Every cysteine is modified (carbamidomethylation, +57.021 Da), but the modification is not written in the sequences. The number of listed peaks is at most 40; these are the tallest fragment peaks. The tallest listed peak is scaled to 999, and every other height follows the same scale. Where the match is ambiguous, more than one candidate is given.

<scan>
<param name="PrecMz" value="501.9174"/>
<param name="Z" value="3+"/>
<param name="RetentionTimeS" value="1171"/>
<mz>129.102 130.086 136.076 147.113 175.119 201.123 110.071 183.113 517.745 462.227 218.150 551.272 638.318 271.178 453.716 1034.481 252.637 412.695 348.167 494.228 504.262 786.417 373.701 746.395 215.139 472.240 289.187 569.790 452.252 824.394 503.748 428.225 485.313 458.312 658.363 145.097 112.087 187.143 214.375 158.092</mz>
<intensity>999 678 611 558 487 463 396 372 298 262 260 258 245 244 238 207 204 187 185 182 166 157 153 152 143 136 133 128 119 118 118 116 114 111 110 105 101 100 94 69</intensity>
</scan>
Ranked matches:
* EVHRLECQYAAK (high)
Mass error: +0.2 ppm; Bond coverage: 6 of 11; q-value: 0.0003; Protein: Nucleosome assembly protein 1-like 1 (DPMN_000797, A0A9D4RQ98); Location: 99-110; Organism: Dreissena polymorpha; Residues the ladder does not order: E1-V2, R4-Q8
Peaks accounted for:
110.071  imm(H)
112.087  imm(R-NH3)
129.102  y1-H2O
130.086  y1-NH3
136.076  imm(Y)
145.097  y3 2+
147.113  y1
201.123  a2
218.150  y2
252.637  b4-H2O 2+
271.178  y3-H2O
289.187  y3
348.167  b3-H2O
373.701  b6-H2O 2+
452.252  y4
453.716  b7-H2O 2+
517.745  b8-H2O 2+
569.790  y9 2+
638.318  y10 2+
746.395  b6-H2O
1034.481  b8-H2O

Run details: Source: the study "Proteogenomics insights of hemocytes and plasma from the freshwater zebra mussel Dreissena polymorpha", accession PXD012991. Organism(s): Dreissena polymorpha. The sample was digested using trypsin. Instrument | Q Exactive.